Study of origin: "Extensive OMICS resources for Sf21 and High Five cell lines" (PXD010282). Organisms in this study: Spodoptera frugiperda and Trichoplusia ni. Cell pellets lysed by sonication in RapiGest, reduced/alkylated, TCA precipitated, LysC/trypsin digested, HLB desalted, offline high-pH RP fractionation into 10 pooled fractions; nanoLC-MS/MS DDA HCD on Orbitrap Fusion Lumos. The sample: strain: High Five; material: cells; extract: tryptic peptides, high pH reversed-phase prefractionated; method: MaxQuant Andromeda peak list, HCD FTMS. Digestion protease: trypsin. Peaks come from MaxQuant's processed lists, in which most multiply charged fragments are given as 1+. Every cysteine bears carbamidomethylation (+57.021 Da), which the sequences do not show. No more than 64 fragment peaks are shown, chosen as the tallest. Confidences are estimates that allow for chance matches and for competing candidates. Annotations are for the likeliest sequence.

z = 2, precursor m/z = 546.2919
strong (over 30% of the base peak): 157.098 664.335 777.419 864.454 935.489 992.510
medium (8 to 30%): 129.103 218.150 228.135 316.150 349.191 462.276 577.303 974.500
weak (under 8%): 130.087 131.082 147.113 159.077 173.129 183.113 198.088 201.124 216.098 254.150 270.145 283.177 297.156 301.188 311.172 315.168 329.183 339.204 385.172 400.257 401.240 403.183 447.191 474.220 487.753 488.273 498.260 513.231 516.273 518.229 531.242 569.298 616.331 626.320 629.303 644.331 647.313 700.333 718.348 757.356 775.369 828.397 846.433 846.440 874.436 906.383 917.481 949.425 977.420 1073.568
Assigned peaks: a2+ at 129.103 | y1-NH3+ at 130.087 | internal-AS-CO at 131.082 | y1+ at 147.113 | b2+ at 157.098 | internal-AS at 159.077 | internal-GAS-H2O at 198.088 | y2-NH3+ at 201.124 | internal-GAS at 216.098 | y2+ at 218.150 | b3+ at 228.135 | b4-H2O+ at 297.156 | b4+ at 315.168 | internal-LSD at 316.150 | internal-GASL at 329.183 | y3+ at 349.191 | internal-SLSD at 403.183 | internal-SDIM at 447.191 | y4+ at 462.276 | y10-H2O++ at 487.753 | y5+ at 577.303 | y6-NH3+ at 647.313 | y6+ at 664.335 | y7+ at 777.419 | y8-H2O+ at 846.440 | y8+ at 864.454 | b9+ at 874.436 | y9-H2O+ at 917.481 | y9+ at 935.489 | y10-H2O+ at 974.500 | y10+ at 992.510
Putative peptide: VGASLSDIMAK, almost certain
Modified residues: none
Chemical formula: C46H82N12O16S
Mass error: +0.0 ppm
Explained intensity: 81%
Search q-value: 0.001
Order not shown by the fragments: none